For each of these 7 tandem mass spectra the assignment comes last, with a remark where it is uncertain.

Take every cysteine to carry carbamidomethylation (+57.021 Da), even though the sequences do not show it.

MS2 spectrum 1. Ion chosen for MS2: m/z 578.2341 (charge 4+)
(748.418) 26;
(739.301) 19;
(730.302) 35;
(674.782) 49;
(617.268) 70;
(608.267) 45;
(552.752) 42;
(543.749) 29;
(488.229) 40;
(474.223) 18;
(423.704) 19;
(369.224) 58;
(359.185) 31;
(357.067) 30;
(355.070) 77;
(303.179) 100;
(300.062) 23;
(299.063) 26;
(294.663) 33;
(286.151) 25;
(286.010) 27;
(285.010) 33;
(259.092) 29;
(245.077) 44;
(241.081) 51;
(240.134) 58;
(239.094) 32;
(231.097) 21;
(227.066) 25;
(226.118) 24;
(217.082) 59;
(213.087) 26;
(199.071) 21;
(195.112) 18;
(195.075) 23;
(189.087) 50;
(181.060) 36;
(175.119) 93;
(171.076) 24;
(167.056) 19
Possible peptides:
1. SEKEDEDEDEEEEEREQR, 99%
Fragment ions:
(748.418) 26 ?;
(739.301) 19 y11 2+;
(730.302) 35 y11-H2O 2+;
(674.782) 49 y10 2+;
(617.268) 70 y9 2+;
(608.267) 45 y9-H2O 2+;
(552.752) 42 y8 2+;
(543.749) 29 y8-H2O 2+;
(488.229) 40 y7 2+;
(474.223) 18 b4;
(423.704) 19 y6 2+;
(369.224) 58 ?;
(359.185) 31 y5 2+;
(357.067) 30 ?;
(355.070) 77 ?;
(303.179) 100 y2;
(300.062) 23 ?;
(299.063) 26 ?;
(294.663) 33 y4 2+;
(286.151) 25 y2-NH3;
(286.010) 27 ?;
(285.010) 33 ?;
(259.092) 29 int(EE);
(245.077) 44 int(ED);
(241.081) 51 int(EE-H2O);
(240.134) 58 ?;
(239.094) 32 ?;
(231.097) 21 int(EE-CO);
(227.066) 25 int(ED-H2O);
(226.118) 24 ?;
(217.082) 59 b2;
(213.087) 26 ?;
(199.071) 21 b2-H2O;
(195.112) 18 ?;
(195.075) 23 ?;
(189.087) 50 a2;
(181.060) 36 ?;
(175.119) 93 y1;
(171.076) 24 ?;
(167.056) 19 ?

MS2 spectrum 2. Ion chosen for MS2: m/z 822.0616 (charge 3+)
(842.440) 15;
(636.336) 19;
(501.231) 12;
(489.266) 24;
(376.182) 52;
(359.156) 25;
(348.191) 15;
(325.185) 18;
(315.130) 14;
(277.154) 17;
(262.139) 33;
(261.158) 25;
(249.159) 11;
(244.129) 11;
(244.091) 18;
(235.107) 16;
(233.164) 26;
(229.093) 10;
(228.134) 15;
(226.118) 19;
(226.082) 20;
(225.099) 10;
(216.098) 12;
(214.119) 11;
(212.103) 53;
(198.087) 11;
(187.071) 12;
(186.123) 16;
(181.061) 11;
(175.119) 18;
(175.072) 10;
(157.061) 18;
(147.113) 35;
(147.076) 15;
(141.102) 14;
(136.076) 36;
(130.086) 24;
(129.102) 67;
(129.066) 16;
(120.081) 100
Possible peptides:
1. KYGQDAINVGDEGGFAPNIQENK, 60%
Fragment ions:
(842.440) 15 y7;
(636.336) 19 ?;
(501.231) 12 y4-NH3;
(489.266) 24 ?;
(376.182) 52 ?;
(359.156) 25 ?;
(348.191) 15 ?;
(325.185) 18 int(PNI);
(315.130) 14 int(QDA);
(277.154) 17 ?;
(262.139) 33 ?;
(261.158) 25 y2;
(249.159) 11 ?;
(244.129) 11 y2-NH3;
(244.091) 18 int(EGG);
(235.107) 16 ?;
(233.164) 26 ?;
(229.093) 10 ?;
(228.134) 15 ?;
(226.118) 19 ?;
(226.082) 20 int(EGG-H2O);
(225.099) 10 ?;
(216.098) 12 ?;
(214.119) 11 ?;
(212.103) 53 ?;
(198.087) 11 ?;
(187.071) 12 ?;
(186.123) 16 ?;
(181.061) 11 ?;
(175.119) 18 ?;
(175.072) 10 ?;
(157.061) 18 ?;
(147.113) 35 y1;
(147.076) 15 ?;
(141.102) 14 ?;
(136.076) 36 imm(Y);
(130.086) 24 y1-NH3;
(129.102) 67 y1-H2O;
(129.066) 16 ?;
(120.081) 100 imm(F)

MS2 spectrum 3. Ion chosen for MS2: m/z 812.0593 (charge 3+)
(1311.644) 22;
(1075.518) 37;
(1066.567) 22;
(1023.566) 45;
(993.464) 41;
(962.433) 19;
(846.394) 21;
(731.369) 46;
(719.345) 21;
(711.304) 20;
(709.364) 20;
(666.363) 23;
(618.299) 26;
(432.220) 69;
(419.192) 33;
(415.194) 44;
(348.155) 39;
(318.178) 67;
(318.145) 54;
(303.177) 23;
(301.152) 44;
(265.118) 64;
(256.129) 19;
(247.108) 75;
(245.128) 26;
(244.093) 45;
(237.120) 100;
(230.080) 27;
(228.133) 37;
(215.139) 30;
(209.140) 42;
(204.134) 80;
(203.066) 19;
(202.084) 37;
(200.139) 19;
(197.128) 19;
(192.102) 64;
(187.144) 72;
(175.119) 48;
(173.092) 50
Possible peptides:
1. ATYTLNSDGTVHVLNETWNNGK, 90%
Fragment ions:
(1311.644) 22 y11;
(1075.518) 37 y9;
(1066.567) 22 ?;
(1023.566) 45 ?;
(993.464) 41 b18-NH3 2+;
(962.433) 19 y8;
(846.394) 21 ?;
(731.369) 46 ?;
(719.345) 21 y6;
(711.304) 20 ?;
(709.364) 20 ?;
(666.363) 23 ?;
(618.299) 26 y5;
(432.220) 69 y4;
(419.192) 33 b4-H2O;
(415.194) 44 y4-NH3;
(348.155) 39 ?;
(318.178) 67 y3;
(318.145) 54 b3-H2O;
(303.177) 23 ?;
(301.152) 44 y3-NH3;
(265.118) 64 ?;
(256.129) 19 ?;
(247.108) 75 ?;
(245.128) 26 ?;
(244.093) 45 ?;
(237.120) 100 ?;
(230.080) 27 ?;
(228.133) 37 ?;
(215.139) 30 ?;
(209.140) 42 ?;
(204.134) 80 y2;
(203.066) 19 ?;
(202.084) 37 ?;
(200.139) 19 ?;
(197.128) 19 ?;
(192.102) 64 ?;
(187.144) 72 ?;
(175.119) 48 ?;
(173.092) 50 b2

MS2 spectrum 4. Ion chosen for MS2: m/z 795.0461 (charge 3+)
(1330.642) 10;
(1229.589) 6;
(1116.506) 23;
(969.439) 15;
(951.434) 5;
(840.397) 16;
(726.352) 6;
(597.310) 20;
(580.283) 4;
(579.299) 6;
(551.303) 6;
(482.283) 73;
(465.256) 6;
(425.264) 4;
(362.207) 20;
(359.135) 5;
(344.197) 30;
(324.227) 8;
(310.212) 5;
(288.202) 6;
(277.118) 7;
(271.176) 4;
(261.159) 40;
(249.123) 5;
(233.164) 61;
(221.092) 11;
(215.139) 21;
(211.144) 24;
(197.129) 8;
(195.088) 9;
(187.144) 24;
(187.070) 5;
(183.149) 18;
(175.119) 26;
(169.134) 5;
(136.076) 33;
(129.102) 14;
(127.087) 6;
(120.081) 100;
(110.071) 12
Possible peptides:
1. YGSSVPLLLM(+15.99)NSFNTHDDTQK, 60%
Fragment ions:
(1330.642) 10 ?;
(1229.589) 6 ?;
(1116.506) 23 ?;
(969.439) 15 ?;
(951.434) 5 ?;
(840.397) 16 y14 2+;
(726.352) 6 ?;
(597.310) 20 ?;
(580.283) 4 ?;
(579.299) 6 ?;
(551.303) 6 ?;
(482.283) 73 ?;
(465.256) 6 ?;
(425.264) 4 ?;
(362.207) 20 ?;
(359.135) 5 ?;
(344.197) 30 ?;
(324.227) 8 int(PLL);
(310.212) 5 int(VPL);
(288.202) 6 ?;
(277.118) 7 ?;
(271.176) 4 ?;
(261.159) 40 ?;
(249.123) 5 ?;
(233.164) 61 ?;
(221.092) 11 b2;
(215.139) 21 ?;
(211.144) 24 ?;
(197.129) 8 ?;
(195.088) 9 ?;
(187.144) 24 ?;
(187.070) 5 ?;
(183.149) 18 ?;
(175.119) 26 ?;
(169.134) 5 ?;
(136.076) 33 imm(Y);
(129.102) 14 y1-H2O;
(127.087) 6 ?;
(120.081) 100 imm(F);
(110.071) 12 imm(H)

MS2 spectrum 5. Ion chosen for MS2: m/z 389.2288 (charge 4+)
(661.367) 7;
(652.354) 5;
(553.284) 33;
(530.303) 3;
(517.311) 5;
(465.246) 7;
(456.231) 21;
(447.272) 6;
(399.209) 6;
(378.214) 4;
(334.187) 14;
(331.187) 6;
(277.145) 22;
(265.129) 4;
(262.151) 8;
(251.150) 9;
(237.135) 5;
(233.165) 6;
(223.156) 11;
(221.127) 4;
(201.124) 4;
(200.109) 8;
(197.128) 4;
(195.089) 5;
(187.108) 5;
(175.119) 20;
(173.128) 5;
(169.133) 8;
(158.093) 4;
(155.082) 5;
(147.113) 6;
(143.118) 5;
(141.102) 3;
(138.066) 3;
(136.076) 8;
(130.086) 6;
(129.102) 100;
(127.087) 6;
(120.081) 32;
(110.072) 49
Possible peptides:
1. IKPVHIVDVPGHSR, 85%
Fragment ions:
(661.367) 7 int(PVHIVD);
(652.354) 5 y6;
(553.284) 33 y5;
(530.303) 3 ?;
(517.311) 5 ?;
(465.246) 7 int(HIVD);
(456.231) 21 y4;
(447.272) 6 int(PVHI);
(399.209) 6 y3;
(378.214) 4 ?;
(334.187) 14 int(PVH);
(331.187) 6 ?;
(277.145) 22 y5 2+;
(265.129) 4 ?;
(262.151) 8 y2;
(251.150) 9 ?;
(237.135) 5 ?;
(233.165) 6 ?;
(223.156) 11 ?;
(221.127) 4 ?;
(201.124) 4 ?;
(200.109) 8 y3 2+;
(197.128) 4 ?;
(195.089) 5 ?;
(187.108) 5 ?;
(175.119) 20 y1;
(173.128) 5 ?;
(169.133) 8 ?;
(158.093) 4 y1-NH3;
(155.082) 5 ?;
(147.113) 6 ?;
(143.118) 5 ?;
(141.102) 3 ?;
(138.066) 3 ?;
(136.076) 8 ?;
(130.086) 6 ?;
(129.102) 100 ?;
(127.087) 6 ?;
(120.081) 32 ?;
(110.072) 49 imm(H)

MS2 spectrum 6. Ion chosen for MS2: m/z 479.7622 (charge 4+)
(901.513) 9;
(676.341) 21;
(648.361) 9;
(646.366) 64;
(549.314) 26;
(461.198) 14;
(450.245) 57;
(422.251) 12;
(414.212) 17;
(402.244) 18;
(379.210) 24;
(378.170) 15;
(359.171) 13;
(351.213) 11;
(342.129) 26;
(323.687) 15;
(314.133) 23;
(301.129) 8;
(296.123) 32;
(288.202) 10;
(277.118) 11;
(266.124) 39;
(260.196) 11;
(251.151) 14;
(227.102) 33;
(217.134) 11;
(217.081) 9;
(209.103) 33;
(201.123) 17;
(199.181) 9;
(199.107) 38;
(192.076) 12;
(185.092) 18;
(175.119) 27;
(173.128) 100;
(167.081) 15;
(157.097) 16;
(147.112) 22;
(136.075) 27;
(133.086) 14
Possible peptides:
1. AHGLAPEIPEDLYHLIK, 99%
Fragment ions:
(901.513) 9 y7;
(676.341) 21 b7;
(648.361) 9 ?;
(646.366) 64 ?;
(549.314) 26 ?;
(461.198) 14 ?;
(450.245) 57 b5;
(422.251) 12 a5;
(414.212) 17 int(LYH);
(402.244) 18 ?;
(379.210) 24 b4;
(378.170) 15 ?;
(359.171) 13 ?;
(351.213) 11 a4;
(342.129) 26 int(PED);
(323.687) 15 ?;
(314.133) 23 ?;
(301.129) 8 ?;
(296.123) 32 ?;
(288.202) 10 ?;
(277.118) 11 ?;
(266.124) 39 b3;
(260.196) 11 y2;
(251.151) 14 ?;
(227.102) 33 ?;
(217.134) 11 ?;
(217.081) 9 ?;
(209.103) 33 b2;
(201.123) 17 ?;
(199.181) 9 ?;
(199.107) 38 ?;
(192.076) 12 ?;
(185.092) 18 ?;
(175.119) 27 ?;
(173.128) 100 ?;
(167.081) 15 ?;
(157.097) 16 ?;
(147.112) 22 y1;
(136.075) 27 imm(Y);
(133.086) 14 ?

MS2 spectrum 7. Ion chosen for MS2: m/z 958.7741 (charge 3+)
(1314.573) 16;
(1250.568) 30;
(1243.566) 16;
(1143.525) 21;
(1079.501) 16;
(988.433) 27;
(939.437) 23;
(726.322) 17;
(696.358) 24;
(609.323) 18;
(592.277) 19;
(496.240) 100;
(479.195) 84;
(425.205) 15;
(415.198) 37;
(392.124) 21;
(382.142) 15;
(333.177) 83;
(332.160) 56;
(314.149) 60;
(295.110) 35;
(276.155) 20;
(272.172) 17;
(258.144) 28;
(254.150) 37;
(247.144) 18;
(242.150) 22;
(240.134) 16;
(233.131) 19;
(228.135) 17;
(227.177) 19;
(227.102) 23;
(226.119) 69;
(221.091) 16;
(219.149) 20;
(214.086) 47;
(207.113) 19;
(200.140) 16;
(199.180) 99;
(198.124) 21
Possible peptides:
1. IIPSFM(+15.99)IQGGDFTHGNGM(+15.99)GGESIYGEK, 75%
2. IIPSFM(+15.99)LQGGDFTHGNGM(+15.99)GGESIYGEK, 15%
These differ only by I and L, which have the same mass.
Fragment ions, assuming the first:
(1314.573) 16 y13;
(1250.568) 30 y13-CH4SO;
(1243.566) 16 ?;
(1143.525) 21 ?;
(1079.501) 16 y11-CH4SO;
(988.433) 27 b19-NH3 2+;
(939.437) 23 y9;
(726.322) 17 y14 2+;
(696.358) 24 y6;
(609.323) 18 y5;
(592.277) 19 int(PSFM(+15.99)I);
(496.240) 100 y4;
(479.195) 84 int(PSFM(+15.99));
(425.205) 15 ?;
(415.198) 37 ?;
(392.124) 21 ?;
(382.142) 15 int(SFM(+15.99));
(333.177) 83 y3;
(332.160) 56 int(PSF);
(314.149) 60 int(PSF-H2O);
(295.110) 35 ?;
(276.155) 20 y2;
(272.172) 17 ?;
(258.144) 28 y2-H2O;
(254.150) 37 ?;
(247.144) 18 ?;
(242.150) 22 ?;
(240.134) 16 ?;
(233.131) 19 ?;
(228.135) 17 ?;
(227.177) 19 b2;
(227.102) 23 ?;
(226.119) 69 ?;
(221.091) 16 ?;
(219.149) 20 ?;
(214.086) 47 ?;
(207.113) 19 ?;
(200.140) 16 ?;
(199.180) 99 a2;
(198.124) 21 ?

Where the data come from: The peptides come from proteins digested with trypsin. The experiment used HCD for fragmentation.